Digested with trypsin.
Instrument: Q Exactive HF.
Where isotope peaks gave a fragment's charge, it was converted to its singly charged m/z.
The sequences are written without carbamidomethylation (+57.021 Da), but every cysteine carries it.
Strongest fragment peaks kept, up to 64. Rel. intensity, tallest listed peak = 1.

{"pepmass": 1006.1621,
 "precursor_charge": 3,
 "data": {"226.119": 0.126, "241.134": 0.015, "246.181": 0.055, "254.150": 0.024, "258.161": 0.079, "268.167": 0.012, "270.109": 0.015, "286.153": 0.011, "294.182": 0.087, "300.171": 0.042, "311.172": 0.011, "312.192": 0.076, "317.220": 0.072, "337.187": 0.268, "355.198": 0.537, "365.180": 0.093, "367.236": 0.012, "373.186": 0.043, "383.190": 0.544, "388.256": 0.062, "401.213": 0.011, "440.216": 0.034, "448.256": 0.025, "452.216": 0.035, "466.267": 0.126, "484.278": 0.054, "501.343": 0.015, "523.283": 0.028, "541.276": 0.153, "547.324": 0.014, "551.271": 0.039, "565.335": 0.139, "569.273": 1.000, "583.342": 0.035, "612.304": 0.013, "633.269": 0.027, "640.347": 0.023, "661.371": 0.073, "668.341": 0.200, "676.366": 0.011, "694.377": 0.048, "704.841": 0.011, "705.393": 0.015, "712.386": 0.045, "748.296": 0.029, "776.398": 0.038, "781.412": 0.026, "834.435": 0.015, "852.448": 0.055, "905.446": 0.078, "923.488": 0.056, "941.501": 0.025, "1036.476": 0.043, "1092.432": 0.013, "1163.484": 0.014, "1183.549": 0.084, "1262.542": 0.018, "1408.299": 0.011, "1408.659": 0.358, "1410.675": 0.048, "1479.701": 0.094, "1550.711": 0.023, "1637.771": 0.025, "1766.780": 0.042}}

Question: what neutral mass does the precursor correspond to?
Take the m/z, subtract 1.00728, multiply what remains by 3, and you get 3015.464 Da.

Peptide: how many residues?
A total of 28 residues.

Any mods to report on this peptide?
Yes, it is modified: cyclisation to pyroglutamate on the N-terminus.

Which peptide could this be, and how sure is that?
[Gln->pyro-Glu]-QGTIWVPTLATVESAAPQFMEDCLAAVK, confident

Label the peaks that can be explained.
ion	m/z
y2	246.181
y3	317.220
y4	388.256
y5	501.343
y6	661.371
y7	776.398
y8	905.446
y9	1036.476
y10	1183.549
y12	1408.659
y12²⁺	704.841
y13	1479.701
y15	1637.771
b3	270.109
b4	383.190
b5	569.273
b6	668.341
b4-H2O	365.180
a4	355.198
a5	541.276
a6	640.347
int PQ	226.119
int WV-CO	258.161
int WV	286.153
int PTL-H2O	294.182
int IW	300.171
int PTL	312.192
int PQF	373.186
int PTLAT	484.278
int PTLATV	583.342
int PQFME	633.269
int PQFMED	748.296

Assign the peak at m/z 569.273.
The annotation at m/z 569.273 is b5, which stands for the first 5 residues (QGTIW), charge 1+.

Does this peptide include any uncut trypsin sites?
None were missed.

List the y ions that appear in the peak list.
y2, y3, y4, y5, y6, y7, y8, y9, y10, y12, y13 and y15.